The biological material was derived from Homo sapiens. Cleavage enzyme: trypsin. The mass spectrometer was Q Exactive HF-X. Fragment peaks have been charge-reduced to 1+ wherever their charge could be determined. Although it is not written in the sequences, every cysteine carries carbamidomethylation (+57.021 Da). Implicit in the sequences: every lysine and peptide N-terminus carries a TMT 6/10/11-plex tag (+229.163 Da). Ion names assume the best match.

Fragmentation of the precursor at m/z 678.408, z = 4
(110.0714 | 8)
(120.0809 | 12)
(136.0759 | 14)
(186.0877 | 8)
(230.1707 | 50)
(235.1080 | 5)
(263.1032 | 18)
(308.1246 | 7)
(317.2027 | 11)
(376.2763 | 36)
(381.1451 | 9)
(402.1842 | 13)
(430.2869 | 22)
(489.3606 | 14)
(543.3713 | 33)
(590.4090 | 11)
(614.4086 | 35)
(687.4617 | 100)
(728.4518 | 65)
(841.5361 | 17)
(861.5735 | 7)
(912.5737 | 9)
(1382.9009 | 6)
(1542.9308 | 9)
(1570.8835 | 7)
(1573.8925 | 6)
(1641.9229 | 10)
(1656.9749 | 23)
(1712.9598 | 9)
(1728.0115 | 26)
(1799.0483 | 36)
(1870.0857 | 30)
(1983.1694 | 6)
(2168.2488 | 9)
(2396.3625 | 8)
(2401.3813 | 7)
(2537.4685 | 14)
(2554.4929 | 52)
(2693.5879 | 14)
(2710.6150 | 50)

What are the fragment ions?
y1 +K at 376.2763; y5 at 1382.9009; y6 +C at 1542.9308; y7 +N at 1656.9749; y8 +A at 1728.0115; y9 +A at 1799.0483; y10 +A at 1870.0857; y11 +L at 1983.1694; y13 +AN at 2168.2488; b1 +S at 317.2027; b2 +L at 430.2869; b3 +I at 543.3713; b4 +A at 614.4086; b5 +N at 728.4518; b6 +L at 841.5361; b7 +A at 912.5737; prec at 2710.6150; int AN at 186.0877; imm Y at 136.0759; intact tag at 230.1707

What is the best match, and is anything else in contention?
SLIANLAAANCYKKEK [99%]

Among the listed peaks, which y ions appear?
y1, y5, y6, y7, y8, y9, y10, y11 and y13.

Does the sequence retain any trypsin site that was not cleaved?
Cleavage did not occur after K13 and K14; the total is 2.

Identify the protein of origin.
Adenosine kinase (ADK, P55263), residues 150 to 165.

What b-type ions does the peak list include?
b1, b2, b3, b4, b5, b6 and b7.